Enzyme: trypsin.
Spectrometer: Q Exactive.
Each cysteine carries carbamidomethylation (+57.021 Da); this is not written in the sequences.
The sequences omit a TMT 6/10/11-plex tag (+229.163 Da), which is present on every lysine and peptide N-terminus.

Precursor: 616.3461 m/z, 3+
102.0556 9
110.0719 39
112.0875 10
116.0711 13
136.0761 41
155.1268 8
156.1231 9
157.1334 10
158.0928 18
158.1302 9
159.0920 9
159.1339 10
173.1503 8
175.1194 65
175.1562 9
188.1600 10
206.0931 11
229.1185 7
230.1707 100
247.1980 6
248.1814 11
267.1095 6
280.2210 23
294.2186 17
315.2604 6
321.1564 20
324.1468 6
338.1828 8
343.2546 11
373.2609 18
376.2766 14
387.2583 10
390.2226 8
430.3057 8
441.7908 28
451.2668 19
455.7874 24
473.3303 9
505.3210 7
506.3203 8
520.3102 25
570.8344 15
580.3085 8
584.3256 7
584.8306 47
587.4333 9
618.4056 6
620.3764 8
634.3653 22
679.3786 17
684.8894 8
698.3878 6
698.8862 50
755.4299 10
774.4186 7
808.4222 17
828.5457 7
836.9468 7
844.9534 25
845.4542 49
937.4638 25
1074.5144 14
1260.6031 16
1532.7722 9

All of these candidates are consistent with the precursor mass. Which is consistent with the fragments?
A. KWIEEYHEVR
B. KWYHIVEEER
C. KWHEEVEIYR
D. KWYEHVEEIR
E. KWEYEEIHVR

C
Matched b and y ion counts: 7 for A, 7 for B, 18 for C, 7 for D and 7 for E.

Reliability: almost certain
Interpreted peaks:
m/z 102.0556: imm(E)
m/z 110.0719: imm(H)
m/z 112.0875: imm(R-NH3)
m/z 136.0761: imm(Y)
m/z 158.0928: y1-NH3
m/z 159.0920: imm(W)
m/z 175.1194: y1
m/z 229.1185: int(EV)
m/z 230.1707: whole tag
m/z 267.1095: int(HE)
m/z 294.2186: b1(2+)
m/z 321.1564: y2-NH3
m/z 324.1468: int(WH)
m/z 338.1828: y2
m/z 387.2583: b2(2+)
m/z 451.2668: y3
m/z 455.7874: b3(2+)
m/z 520.3102: b4(2+)
m/z 580.3085: y4
m/z 584.8306: b5(2+)
m/z 587.4333: b1
m/z 634.3653: b6(2+)
m/z 679.3786: y5
m/z 698.8862: b7(2+)
m/z 755.4299: b8(2+)
m/z 808.4222: y6
m/z 937.4638: y7
m/z 1074.5144: y8
m/z 1260.6031: y9